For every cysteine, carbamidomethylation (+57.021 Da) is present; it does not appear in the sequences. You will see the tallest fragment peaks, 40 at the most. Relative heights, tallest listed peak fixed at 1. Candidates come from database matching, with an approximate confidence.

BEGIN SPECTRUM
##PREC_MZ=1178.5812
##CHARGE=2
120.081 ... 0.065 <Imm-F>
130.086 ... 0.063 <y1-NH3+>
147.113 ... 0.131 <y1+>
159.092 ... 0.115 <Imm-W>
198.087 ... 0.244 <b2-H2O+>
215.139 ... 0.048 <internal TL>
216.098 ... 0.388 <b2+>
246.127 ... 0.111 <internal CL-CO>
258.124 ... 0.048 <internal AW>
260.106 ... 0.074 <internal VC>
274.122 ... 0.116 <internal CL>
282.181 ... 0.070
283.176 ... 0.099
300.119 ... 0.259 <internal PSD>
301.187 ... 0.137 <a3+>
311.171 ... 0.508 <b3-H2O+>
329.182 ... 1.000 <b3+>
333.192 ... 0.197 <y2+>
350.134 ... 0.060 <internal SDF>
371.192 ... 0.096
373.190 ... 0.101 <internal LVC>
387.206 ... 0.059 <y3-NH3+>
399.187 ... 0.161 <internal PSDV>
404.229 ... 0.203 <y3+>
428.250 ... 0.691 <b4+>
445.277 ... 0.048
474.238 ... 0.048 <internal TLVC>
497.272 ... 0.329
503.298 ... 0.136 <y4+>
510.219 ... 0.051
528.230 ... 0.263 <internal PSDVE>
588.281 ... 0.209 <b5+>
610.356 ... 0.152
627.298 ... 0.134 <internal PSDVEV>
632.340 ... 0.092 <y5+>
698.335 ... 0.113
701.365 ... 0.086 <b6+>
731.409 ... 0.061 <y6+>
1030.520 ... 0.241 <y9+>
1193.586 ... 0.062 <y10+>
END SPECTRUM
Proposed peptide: [+43.0058]-ATLVCLISDFYPSDVEVAWK
Confidence: strong
Also possible: none
Cleavages seen: 13 of 19; Order not shown by the fragments: A1-T2, I7-F10, P12-D14

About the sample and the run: This one is from Rattus norvegicus. Sample conditions: method: nanoLC-MS/MS, data-dependent acquisition, label-free. Proteins were digested with trypsin.